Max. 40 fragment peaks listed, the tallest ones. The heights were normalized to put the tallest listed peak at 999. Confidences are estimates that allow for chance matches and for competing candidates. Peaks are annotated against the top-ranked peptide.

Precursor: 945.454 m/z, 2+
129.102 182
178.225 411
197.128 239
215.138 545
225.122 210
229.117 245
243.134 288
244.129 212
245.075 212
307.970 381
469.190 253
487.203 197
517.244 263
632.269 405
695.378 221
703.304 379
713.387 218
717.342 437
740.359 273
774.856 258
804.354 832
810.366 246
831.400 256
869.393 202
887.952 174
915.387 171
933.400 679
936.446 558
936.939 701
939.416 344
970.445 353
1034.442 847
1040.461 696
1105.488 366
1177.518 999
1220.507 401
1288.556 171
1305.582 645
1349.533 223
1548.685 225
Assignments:
229.117 → b2
244.129 → int. DK
695.378 → b6-18
713.387 → b6
717.342 → y12(2+)
774.856 → y13(2+)
810.366 → y7
831.400 → y14(2+)
887.952 → y15(2+)
936.446 → parent-18(2+)
936.939 → parent-17(2+)
939.416 → y8
1040.461 → y9
1177.518 → y10
1288.556 → y11-17
1305.582 → y11
1548.685 → y13
Peptide: DIIDKQHTEQEASYGR
Probability: 99%
Modifications: none | Formula: C79H124N24O30 | Monoisotopic mass: 1888.8915 Da | Matched intensity: 44% | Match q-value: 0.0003 | Source protein: Unconventional myosin-Id (MYO1D, O94832) | Protein positions: 325-340 | Species: Homo sapiens | Precursor neutral mass: 1888.893 Da | Order not fixed by the main ion series: Q10-R16

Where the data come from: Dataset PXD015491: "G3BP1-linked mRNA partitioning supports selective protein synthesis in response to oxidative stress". The sample was obtained from Homo sapiens. Sample details: strain: PC-3; material: cells; extract: streptavidin pull-down of APEX-biotinylated proteins; silac mix: light empty-vector APEX control and heavy APEX-G3BP1. The peptides result from digestion with trypsin. Run on Orbitrap Fusion Lumos, fragmented with HCD.